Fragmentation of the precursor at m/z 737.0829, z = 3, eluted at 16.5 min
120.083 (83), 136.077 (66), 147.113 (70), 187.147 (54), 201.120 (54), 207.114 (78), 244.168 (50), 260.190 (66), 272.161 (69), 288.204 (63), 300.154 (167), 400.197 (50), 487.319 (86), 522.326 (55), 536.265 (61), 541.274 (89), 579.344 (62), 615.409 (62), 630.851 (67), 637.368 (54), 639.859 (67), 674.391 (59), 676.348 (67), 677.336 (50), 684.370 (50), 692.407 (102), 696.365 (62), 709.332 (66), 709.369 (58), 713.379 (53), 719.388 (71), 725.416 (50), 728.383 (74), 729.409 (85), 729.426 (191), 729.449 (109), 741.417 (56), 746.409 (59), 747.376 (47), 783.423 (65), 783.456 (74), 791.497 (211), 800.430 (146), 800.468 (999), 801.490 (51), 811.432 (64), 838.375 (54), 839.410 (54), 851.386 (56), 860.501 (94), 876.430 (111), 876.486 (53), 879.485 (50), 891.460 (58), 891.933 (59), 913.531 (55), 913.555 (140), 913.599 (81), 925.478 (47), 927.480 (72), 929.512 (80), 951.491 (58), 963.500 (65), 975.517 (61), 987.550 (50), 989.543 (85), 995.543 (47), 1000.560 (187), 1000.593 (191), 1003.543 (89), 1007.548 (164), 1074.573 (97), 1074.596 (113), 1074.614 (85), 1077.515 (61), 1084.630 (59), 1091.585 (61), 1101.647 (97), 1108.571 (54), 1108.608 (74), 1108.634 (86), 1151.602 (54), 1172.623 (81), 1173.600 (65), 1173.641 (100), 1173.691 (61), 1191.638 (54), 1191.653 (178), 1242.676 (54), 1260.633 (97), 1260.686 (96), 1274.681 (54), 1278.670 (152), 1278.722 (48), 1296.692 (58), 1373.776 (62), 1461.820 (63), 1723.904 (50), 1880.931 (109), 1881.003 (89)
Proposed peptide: TLGIHGIVSETTSIANQNLLK
Reliability: 99%
Modifications: none; Monoisotopic mass: 2208.2114 Da; Precursor neutral mass: 2208.227 Da
What each peak is: 147.113 (y1), 187.147 (y3++), 487.319 (y4), 244.168 (y4++), 729.426 (y6), 800.468 (y7), 913.555 (y8), 1000.593 (y9), 1101.647 (y10), 272.161 (b3), 692.407 (b7), 791.497 (b8), 1007.548 (b10), 1108.608 (b11), 1296.692 (b13), 975.517 (b19++), 783.423 (y7-NH3), 674.391 (b7-H2O), 860.501 (b9-H2O), 989.543 (b10-H2O), 1191.638 (b12-H2O), 1278.670 (b13-H2O)

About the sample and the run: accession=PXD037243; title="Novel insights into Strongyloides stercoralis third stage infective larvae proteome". Sample organism: Strongyloides stercoralis. Sample details: material: infective third-stage larvae (iL3); time: 3 days agar plate culture; extract: RapiGest SF in TEAB lysate, tryptic digest. The protease here was trypsin. Instrument | TripleTOF 5600.